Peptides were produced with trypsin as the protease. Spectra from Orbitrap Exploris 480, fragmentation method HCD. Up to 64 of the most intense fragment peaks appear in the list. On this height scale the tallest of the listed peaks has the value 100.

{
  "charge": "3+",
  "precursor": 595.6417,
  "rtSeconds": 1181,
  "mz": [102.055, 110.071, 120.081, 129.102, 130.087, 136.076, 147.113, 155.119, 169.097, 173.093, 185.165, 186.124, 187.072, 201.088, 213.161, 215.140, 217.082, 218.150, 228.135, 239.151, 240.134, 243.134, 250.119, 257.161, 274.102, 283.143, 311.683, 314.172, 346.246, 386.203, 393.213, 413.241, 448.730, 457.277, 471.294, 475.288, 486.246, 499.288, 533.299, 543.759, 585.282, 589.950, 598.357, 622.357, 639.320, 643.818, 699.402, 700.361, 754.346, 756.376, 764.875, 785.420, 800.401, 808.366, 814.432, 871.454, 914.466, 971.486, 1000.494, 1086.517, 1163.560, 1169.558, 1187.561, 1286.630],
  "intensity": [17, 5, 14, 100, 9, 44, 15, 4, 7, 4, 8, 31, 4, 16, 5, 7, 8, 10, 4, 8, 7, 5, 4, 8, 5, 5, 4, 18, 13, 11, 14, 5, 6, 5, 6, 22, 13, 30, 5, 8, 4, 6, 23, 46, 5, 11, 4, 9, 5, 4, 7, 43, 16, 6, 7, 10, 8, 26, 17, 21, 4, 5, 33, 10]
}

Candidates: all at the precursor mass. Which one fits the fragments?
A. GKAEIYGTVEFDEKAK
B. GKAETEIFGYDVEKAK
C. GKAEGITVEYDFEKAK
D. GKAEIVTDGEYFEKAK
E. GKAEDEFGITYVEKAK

The answer is D. Tally of matched b and y ions: 13 for A, 10 for B, 13 for C, 29 for D and 10 for E.

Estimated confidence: almost certain
Peak annotations: 147.113 (y1); 218.150 (y2); 346.246 (y3); 475.288 (y4); 622.357 (y5); 311.683 (y5++); 785.420 (y6); 393.213 (y6++); 914.466 (y7); 971.486 (y8); 486.246 (y8++); 1086.517 (y9); 543.759 (y9++); 1187.561 (y10); 1286.630 (y11); 643.818 (y11++); 700.361 (y12++); 764.875 (y13++); 800.401 (y14++); 186.124 (b2); 257.161 (b3); 386.203 (b4); 499.288 (b5); 598.357 (b6); 699.402 (b7); 814.432 (b8); 871.454 (b9); 1000.494 (b10); 1163.560 (b11); 129.102 (y1-H2O); 130.087 (y1-NH3); 457.277 (y4-H2O); 448.730 (y7-H2O++); 1169.558 (y10-H2O); 585.282 (y10-H2O++); 169.097 (b2-NH3); 239.151 (b3-H2O); 240.134 (b3-NH3); 120.081 (b3-H2O++); 471.294 (a5); 173.093 (internal AE-CO); 185.165 (internal IV-CO); 187.072 (internal GE); 201.088 (internal AE); 213.161 (internal IV); 215.140 (internal EI-CO); 217.082 (internal TD); 243.134 (internal EI); 274.102 (internal TDG); 314.172 (internal AEI); 413.241 (internal AEIV); 102.055 (Imm-E); 136.076 (Imm-Y)